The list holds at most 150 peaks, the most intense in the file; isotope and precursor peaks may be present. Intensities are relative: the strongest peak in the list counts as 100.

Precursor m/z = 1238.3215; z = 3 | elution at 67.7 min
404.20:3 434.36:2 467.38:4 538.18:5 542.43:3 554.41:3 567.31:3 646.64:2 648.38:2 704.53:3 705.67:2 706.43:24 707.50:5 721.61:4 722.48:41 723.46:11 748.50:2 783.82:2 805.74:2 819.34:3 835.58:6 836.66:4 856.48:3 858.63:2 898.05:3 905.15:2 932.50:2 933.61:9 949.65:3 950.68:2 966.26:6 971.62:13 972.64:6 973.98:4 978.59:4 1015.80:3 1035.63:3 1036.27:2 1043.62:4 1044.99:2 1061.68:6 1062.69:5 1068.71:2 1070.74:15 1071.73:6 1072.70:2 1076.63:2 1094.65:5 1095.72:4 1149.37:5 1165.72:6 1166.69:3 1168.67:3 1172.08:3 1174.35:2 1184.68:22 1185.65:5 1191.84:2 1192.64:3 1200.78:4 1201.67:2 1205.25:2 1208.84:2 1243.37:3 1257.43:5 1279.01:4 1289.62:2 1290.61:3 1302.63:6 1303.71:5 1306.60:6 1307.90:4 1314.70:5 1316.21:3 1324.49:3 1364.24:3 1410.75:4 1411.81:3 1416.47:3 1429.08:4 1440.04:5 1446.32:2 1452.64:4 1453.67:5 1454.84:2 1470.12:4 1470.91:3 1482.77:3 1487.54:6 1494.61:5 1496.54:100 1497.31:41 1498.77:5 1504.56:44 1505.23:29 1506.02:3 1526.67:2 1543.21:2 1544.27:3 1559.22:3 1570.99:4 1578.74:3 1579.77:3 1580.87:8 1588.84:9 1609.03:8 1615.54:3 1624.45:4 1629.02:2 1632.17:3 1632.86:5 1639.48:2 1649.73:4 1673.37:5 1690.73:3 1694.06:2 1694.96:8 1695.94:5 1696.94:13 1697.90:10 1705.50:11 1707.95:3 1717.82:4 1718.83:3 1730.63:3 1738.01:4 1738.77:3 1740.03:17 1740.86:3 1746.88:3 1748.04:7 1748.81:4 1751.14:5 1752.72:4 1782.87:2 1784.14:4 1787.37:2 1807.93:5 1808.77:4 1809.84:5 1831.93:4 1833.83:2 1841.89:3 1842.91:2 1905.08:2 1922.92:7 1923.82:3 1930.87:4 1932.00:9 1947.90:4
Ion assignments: nothing assigned
Proposed sequence: no reliable match
Neutral mass: 3711.943 Da

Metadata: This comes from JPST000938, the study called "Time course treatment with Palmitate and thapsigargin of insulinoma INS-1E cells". The sample originates from Rattus rattus. Sample conditions: material: INS-1E insulinoma cells; strain: INS-1E. Protease for the digest: trypsin. MS2 spectra: CID, acquired on LTQ Orbitrap Velos. Fragment m/z values are accurate only to about 0.5.